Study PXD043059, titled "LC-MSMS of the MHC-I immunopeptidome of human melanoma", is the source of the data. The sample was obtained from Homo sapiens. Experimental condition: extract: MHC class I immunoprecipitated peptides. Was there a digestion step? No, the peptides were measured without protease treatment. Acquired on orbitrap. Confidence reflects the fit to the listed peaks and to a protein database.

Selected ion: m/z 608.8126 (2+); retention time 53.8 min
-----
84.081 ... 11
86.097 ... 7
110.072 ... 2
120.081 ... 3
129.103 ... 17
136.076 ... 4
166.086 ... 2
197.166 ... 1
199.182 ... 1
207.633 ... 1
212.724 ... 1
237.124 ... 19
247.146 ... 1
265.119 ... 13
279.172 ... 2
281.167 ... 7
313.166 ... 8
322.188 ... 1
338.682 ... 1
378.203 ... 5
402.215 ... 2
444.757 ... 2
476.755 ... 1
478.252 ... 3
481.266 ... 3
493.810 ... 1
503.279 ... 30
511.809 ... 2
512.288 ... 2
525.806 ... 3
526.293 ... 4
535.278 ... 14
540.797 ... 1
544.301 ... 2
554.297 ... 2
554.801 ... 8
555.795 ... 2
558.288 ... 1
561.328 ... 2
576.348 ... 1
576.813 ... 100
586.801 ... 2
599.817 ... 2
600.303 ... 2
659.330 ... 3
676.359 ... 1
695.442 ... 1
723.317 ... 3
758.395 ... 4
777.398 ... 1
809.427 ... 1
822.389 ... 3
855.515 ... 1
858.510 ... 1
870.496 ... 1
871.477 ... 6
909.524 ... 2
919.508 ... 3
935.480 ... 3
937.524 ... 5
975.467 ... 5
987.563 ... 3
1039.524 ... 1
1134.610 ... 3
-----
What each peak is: y1 +F = 166.086; y2 +R = 322.188; y4 2+ +M(ox)R = 313.166; y7 2+ +LVD = 476.755; y8 2+ +Y = 558.288; b2 +TY = 265.119; b3 +L = 378.203; y4-CH4SO = 561.328; y4-CH4SO 2+ = 281.167; y5-CH4SO = 676.359; y6-NH3 = 822.389; y7-NH3 = 935.480; y7-CH4SO 2+ = 444.757; a2 = 237.124; precursor-CH4SO 2+ = 576.813; precursor-NH3 2+ = 600.303; imm(L/I) = 86.097; imm(F) = 120.081; imm(Y) = 136.076
Candidate: TYLVDM(ox)RRF, 0.99
Modified residues: oxidation on M6
Formula: C54H85N15O15S
Monoisotopic mass: 1215.6070 Da
Error: +3.0 ppm
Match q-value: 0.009
Residues the ladder does not order: V4-D5, M6-R7